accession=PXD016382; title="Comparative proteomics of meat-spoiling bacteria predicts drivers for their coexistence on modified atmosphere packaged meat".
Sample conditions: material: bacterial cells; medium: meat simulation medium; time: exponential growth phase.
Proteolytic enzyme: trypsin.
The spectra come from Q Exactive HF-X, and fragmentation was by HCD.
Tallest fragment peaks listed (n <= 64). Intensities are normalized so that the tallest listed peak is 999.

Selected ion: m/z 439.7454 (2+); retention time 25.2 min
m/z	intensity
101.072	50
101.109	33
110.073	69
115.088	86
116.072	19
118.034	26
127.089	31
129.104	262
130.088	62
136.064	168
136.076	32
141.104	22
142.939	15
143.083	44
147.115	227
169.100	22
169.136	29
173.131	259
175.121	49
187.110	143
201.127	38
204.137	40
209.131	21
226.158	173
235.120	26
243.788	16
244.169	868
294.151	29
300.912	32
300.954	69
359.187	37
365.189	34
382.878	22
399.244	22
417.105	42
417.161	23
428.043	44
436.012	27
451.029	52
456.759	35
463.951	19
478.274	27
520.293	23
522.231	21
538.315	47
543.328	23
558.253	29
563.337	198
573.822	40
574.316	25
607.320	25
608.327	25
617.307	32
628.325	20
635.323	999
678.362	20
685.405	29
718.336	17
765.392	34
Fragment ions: y1 (147.115); y2 (244.169); y5 (678.362); y6 (765.392); b2 (201.127); b4 (520.293); b5 (635.323); y1-H2O (129.104); y1-NH3 (130.088); y2-H2O (226.158); b5-H2O (617.307); a2 (173.131); immonium K (101.109); immonium Y (136.076)
Shortlist:
  LSYRDPK (0.98)
Elemental formula: C39H63N11O12
Calculated mass: 877.4658 Da
Mass error: +11.9 ppm
Bond coverage: 5 of 6
Precursor neutral mass: 877.476 Da
Order not fixed by the main ion series: Y3-R4